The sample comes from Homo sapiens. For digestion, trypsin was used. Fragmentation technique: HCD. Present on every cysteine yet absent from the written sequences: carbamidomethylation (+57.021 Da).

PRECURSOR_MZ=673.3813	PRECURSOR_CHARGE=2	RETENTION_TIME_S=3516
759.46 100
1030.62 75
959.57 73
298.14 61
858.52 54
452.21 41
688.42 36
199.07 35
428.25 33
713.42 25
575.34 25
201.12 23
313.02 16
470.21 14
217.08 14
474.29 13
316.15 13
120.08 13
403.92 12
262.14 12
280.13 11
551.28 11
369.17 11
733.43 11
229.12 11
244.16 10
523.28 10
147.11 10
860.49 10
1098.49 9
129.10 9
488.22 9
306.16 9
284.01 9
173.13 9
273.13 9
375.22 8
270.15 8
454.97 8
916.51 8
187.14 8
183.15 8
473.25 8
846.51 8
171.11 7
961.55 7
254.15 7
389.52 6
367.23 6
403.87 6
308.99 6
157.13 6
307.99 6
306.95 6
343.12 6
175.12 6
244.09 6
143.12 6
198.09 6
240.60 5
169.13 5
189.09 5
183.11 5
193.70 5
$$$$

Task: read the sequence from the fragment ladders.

For precursor m/z 673.3813 and charge 2+: neutral mass 1344.748 Da.

For the y series, read from the C-terminus and start from water plus a proton (19.018):
y1 147.11: +128.09 = K
y2 262.14: +115.03 = D
y3 375.22: +113.08 = L/I
y4 474.29: +99.07 = V
y5 575.34: +101.05 = T
y6 688.42: +113.08 = L/I
y7 759.46: +71.04 = A
y8 858.52: +99.06 = V
y9 959.57: +101.05 = T
y10 1030.62: +71.05 = A
Last y -> MH+ (whole peptide): 315.14 = tentatively E + W, order unknown

b series from the N-terminal end, starting value H+ (1.007):
b2 217.08: +216.07 = tentatively D + T, or E + S, order unknown
b3 316.15: +99.07 = V

Reading, N- to C-terminus: {216.07}VATVALTVLDK (unresolved stretches are given as masses). Leu and Ile weigh the same, so both are written L.

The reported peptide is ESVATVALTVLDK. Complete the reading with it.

ES accounts for the 216.07 gap (calc. 216.075).
Total: 1344.750 Da calculated, 1344.748 Da from the precursor.

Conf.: 0.99
Explained peaks: {"147.11": "y1 +K", "262.14": "y2 +D", "375.22": "y3 +L", "474.29": "y4 +V", "575.34": "y5 +T", "688.42": "y6 +L", "759.46": "y7 +A", "858.52": "y8 +V", "959.57": "y9 +T", "1030.62": "y10 +A", "217.08": "b2 +ES", "316.15": "b3 +V", "129.10": "y1-H2O", "199.07": "b2-H2O", "298.14": "b3-H2O", "369.17": "b4-H2O", "189.09": "a2", "143.12": "int(VA-CO)", "171.11": "int(VA)", "173.13": "int(TV-CO)", "183.11": "int(TV-H2O)", "201.12": "int(TV)", "229.12": "int(LD)"}